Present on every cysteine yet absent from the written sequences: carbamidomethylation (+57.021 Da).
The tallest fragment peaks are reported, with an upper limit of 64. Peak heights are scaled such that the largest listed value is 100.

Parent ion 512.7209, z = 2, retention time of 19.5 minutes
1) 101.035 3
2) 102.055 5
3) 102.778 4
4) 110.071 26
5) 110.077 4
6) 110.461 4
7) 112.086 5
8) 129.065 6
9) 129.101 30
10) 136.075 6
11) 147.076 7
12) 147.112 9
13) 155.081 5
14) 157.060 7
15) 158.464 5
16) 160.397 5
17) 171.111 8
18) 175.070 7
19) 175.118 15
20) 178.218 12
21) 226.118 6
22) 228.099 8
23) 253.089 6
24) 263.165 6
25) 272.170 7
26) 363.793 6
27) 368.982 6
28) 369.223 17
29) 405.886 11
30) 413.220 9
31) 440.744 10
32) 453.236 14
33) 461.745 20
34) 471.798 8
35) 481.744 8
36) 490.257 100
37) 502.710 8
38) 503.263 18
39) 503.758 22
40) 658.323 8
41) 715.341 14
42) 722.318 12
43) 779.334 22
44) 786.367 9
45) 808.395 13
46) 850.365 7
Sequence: SSAGGEDM[Oxidation]VR
Certainty: 90%
Monoisotopic mass: 1023.4291 Da; Mass error: -1.8 ppm; Intensity explained: 19%; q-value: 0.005; Species: Homo sapiens; Neutral mass: 1023.427 Da
Explained peaks: imm(E) = 102.055 | imm(R-NH3) = 112.086 | a2 = 147.076 | b2-H2O = 157.060 | b2 = 175.070 | y1 = 175.118 | b3-H2O = 228.099 | y6 = 722.318 | y7 = 779.334 | y8-CH4SO = 786.367 | y8 = 850.365

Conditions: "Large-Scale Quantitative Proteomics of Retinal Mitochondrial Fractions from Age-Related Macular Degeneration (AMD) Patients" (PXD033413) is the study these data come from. In terms of species, the sample is from Homo sapiens. The sample: material: retinal pigment epithelium, organelle-enriched fraction; clinical group: no AMD (Minnesota Grading System stage 1). Protein cleavage by trypsin. Spectra from Orbitrap Fusion Lumos.